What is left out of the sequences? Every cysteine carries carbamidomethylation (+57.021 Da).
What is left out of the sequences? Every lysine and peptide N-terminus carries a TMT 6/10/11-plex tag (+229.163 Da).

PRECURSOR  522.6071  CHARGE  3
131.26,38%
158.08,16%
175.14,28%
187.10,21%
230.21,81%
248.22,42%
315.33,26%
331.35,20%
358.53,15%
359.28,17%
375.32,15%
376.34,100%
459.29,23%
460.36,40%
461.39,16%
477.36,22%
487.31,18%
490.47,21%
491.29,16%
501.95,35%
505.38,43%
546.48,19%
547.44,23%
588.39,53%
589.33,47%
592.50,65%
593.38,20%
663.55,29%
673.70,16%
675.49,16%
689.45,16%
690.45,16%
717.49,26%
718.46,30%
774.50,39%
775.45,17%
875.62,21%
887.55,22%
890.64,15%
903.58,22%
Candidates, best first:
* TEQEGEASEK (firm)
Mods: only the fixed ones
Chemical formula: C59[13C]8H110N14[15N]2O26
Theoretical neutral mass: 1564.7986 Da
Explained intensity: 45%
Bond coverage: 9 of 9
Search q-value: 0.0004
Protein match: Zinc finger protein 62 homolog (ZFP62, Q8NB50)
Protein positions: 83-92
Protein's organism: Homo sapiens
Assigned peaks: y(1) (376.34) | y(2) (505.38) | y(3) (592.50) | y(4) (663.55) | b(1) (331.35) | b(2) (460.36) | b(3) (588.39) | b(4) (717.49) | b(5) (774.50) | b(6) (903.58) | a(4) (689.45) | y(1)-NH3 or b(4)^2 (359.28) | b(2) isotope (461.39) | y(3) isotope (593.38) | b(5) isotope (775.45)

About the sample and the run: organism=Homo sapiens. For digestion, trypsin was used. How were the spectra acquired? On Orbitrap Fusion, using HCD. Expect fragment mass errors of up to 0.5 m/z.